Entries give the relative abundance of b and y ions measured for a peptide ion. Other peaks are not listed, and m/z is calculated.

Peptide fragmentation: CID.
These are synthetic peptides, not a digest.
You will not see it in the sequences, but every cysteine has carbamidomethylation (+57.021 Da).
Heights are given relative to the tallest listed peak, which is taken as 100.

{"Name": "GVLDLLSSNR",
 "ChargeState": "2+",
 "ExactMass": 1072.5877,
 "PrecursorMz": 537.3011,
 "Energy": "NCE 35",
 "ions": [[157.0972, 1, "b2"], [270.1812, 5, "b3"], [289.1619, 11, "y2"], [376.1939, 42, "y3"], [385.2082, 11, "b4"], [459.2562, 54, "y8++"], [463.2259, 100, "y4"], [498.2922, 39, "b5"], [508.7904, 18, "y9++"], [576.3100, 50, "y5"], [611.3763, 68, "b6"], [689.3940, 11, "y6"], [698.4083, 25, "b7"], [785.4404, 7, "b8"], [804.4210, 20, "y7"], [899.4833, 2, "b9"], [917.5051, 10, "y8"]]}

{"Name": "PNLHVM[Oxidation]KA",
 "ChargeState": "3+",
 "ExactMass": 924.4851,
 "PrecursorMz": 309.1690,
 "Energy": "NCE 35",
 "ions": [[212.1030, 12, "b2"], [218.1499, 38, "y2"], [231.6266, 62, "b4++"], [232.6305, 17, "y4++"], [281.1608, 12, "b5++"], [301.1600, 12, "y5++"], [325.1870, 4, "b3"], [354.6785, 4, "b6++"], [357.7020, 33, "y6++"], [365.1853, 17, "y3"], [414.7234, 100, "y7++"], [418.7260, 17, "b7++"], [462.2459, 17, "b4"], [464.2537, 21, "y4"]]}

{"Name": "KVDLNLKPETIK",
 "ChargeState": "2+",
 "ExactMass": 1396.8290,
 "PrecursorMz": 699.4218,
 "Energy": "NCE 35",
 "ions": [[228.1707, 3, "b2"], [260.1969, 6, "y2"], [343.1976, 20, "b3"], [361.2445, 12, "y3"], [406.2554, 3, "b7++"], [414.7631, 3, "y7++"], [454.7818, 4, "b8++"], [456.2816, 20, "b4"], [471.7846, 10, "y8++"], [490.2871, 5, "y4"], [519.3031, 3, "b9++"], [528.3266, 10, "y9++"], [569.8270, 33, "b10++"], [570.3246, 17, "b5"], [585.8401, 63, "y10++"], [587.3399, 100, "y5"], [626.3690, 40, "b11++"], [635.3743, 83, "y11++"], [683.4086, 47, "b6"], [715.4349, 28, "y6"], [811.5036, 54, "b7"], [828.5189, 26, "y7"], [908.5564, 4, "b8"], [942.5618, 37, "y8"], [1037.5990, 24, "b9"], [1055.6459, 27, "y9"], [1138.6466, 9, "b10"], [1170.6729, 24, "y10"], [1251.7307, 28, "b11"], [1269.7413, 16, "y11"]]}

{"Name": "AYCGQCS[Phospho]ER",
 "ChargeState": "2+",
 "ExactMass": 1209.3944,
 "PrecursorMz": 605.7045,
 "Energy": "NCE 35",
 "ions": [[175.1190, 1, "y1"], [235.1077, 5, "b2"], [304.1616, 5, "y2"], [395.1384, 20, "b3"], [452.1598, 1, "b4"], [471.1599, 7, "y3"], [488.6543, 100, "y7++"], [570.1859, 8, "y8++"], [580.2184, 15, "b5"], [631.1906, 9, "y4"], [740.2491, 5, "b6"], [816.2706, 37, "y6"], [976.3013, 9, "y7"]]}

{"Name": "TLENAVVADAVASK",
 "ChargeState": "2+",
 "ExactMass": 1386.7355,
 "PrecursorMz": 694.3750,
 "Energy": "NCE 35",
 "ions": [[215.1390, 5, "b2"], [234.1448, 5, "y2"], [305.1819, 17, "y3"], [344.1816, 7, "b3"], [404.2504, 9, "y4"], [458.2245, 5, "b4"], [465.7664, 2, "y10++"], [475.2875, 7, "y5"], [522.7878, 2, "y11++"], [529.2617, 33, "b5"], [587.3091, 34, "y12++"], [590.3144, 31, "y6"], [628.3301, 41, "b6"], [643.8512, 9, "y13++"], [661.3515, 62, "y7"], [727.3985, 14, "b7"], [760.4199, 100, "y8"], [798.4356, 12, "b8"], [859.4883, 84, "y9"], [913.4625, 5, "b9"], [930.5255, 21, "y10"], [984.4996, 9, "b10"], [1044.5684, 24, "y11"], [1083.5681, 16, "b11"], [1154.6052, 7, "b12"], [1173.6110, 28, "y12"], [1241.6372, 9, "b13"]]}

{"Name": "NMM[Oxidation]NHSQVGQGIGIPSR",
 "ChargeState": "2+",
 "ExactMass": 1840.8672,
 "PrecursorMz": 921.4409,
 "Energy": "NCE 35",
 "ions": [[262.1510, 1, "y2"], [359.2037, 88, "y3"], [393.1261, 21, "b3"], [472.2878, 11, "y4"], [507.1690, 4, "b4"], [508.2079, 1, "b9++"], [529.3093, 73, "y5"], [599.8306, 3, "y12++"], [600.7479, 2, "b11++"], [642.3933, 10, "y6"], [644.2279, 17, "b5"], [657.2899, 1, "b12++"], [668.3600, 8, "y13++"], [699.4148, 44, "y7"], [725.3815, 11, "y14++"], [731.2599, 16, "b6"], [790.8690, 22, "b15++"], [798.8992, 12, "y15++"], [827.4734, 11, "y8"], [834.3851, 2, "b16++"], [859.3185, 25, "b7"], [864.4194, 11, "y16++"], [884.4948, 100, "y9"], [958.3870, 37, "b8"], [983.5632, 39, "y10"], [1015.4084, 6, "b9"], [1111.6218, 33, "y11"], [1143.4670, 21, "b10"], [1198.6538, 66, "y12"], [1200.4884, 10, "b11"], [1313.5725, 35, "b12"], [1335.7128, 26, "y13"], [1370.5940, 6, "b13"], [1449.7557, 16, "y14"], [1483.6781, 91, "b14"], [1580.7308, 4, "b15"], [1667.7628, 2, "b16"]]}

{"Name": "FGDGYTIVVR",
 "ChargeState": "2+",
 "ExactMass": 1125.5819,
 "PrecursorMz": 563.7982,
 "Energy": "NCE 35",
 "ions": [[175.1190, 5, "y1"], [205.0972, 8, "b2"], [274.1874, 14, "y2"], [320.1241, 18, "b3"], [373.2558, 31, "y3"], [377.1456, 7, "b4"], [461.7533, 1, "y8++"], [486.3398, 26, "y4"], [540.2089, 36, "b5"], [587.3875, 100, "y5"], [641.2566, 6, "b6"], [750.4509, 25, "y6"], [754.3406, 8, "b7"], [807.4723, 31, "y7"], [853.4091, 7, "b8"], [922.4993, 32, "y8"], [952.4775, 8, "b9"], [979.5208, 13, "y9"]]}

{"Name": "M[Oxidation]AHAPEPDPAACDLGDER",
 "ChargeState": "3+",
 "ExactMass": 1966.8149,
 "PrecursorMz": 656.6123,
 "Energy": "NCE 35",
 "ions": [[304.1616, 9, "y2"], [356.1387, 1, "b3"], [419.1885, 8, "y3"], [427.1758, 6, "b4"], [432.6794, 8, "y7++"], [433.1791, 7, "b8++"], [468.1980, 13, "y8++"], [476.2100, 26, "y4"], [481.7055, 10, "b9++"], [503.7166, 4, "y9++"], [517.2240, 40, "b10++"], [552.2429, 71, "y10++"], [552.7426, 100, "b11++"], [589.2940, 13, "y5"], [609.7564, 2, "y11++"], [632.7579, 29, "b12++"], [690.2714, 12, "b13++"], [704.3210, 17, "y6"], [746.8134, 44, "b14++"], [771.3304, 1, "y14++"], [775.3242, 14, "b15++"], [832.8376, 13, "b16++"], [864.3516, 40, "y7"], [865.3509, 55, "b8"], [897.3589, 5, "b17++"], [935.3887, 24, "y8"], [1006.4258, 4, "y9"], [1033.4408, 9, "b10"], [1103.4786, 8, "y10"], [1104.4779, 7, "b11"]]}

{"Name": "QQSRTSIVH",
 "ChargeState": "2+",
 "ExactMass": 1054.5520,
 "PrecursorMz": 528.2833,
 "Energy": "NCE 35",
 "ions": [[156.0768, 24, "y1"], [255.1452, 11, "y2"], [400.2247, 1, "y7++"], [401.2143, 3, "b7++"], [450.7485, 11, "b8++"], [455.2613, 2, "y4"], [464.2540, 2, "y8++"], [500.2576, 7, "b4"], [556.3090, 2, "y5"], [688.3373, 2, "b6"], [799.4421, 7, "y7"], [801.4213, 24, "b7"], [900.4897, 100, "b8"]]}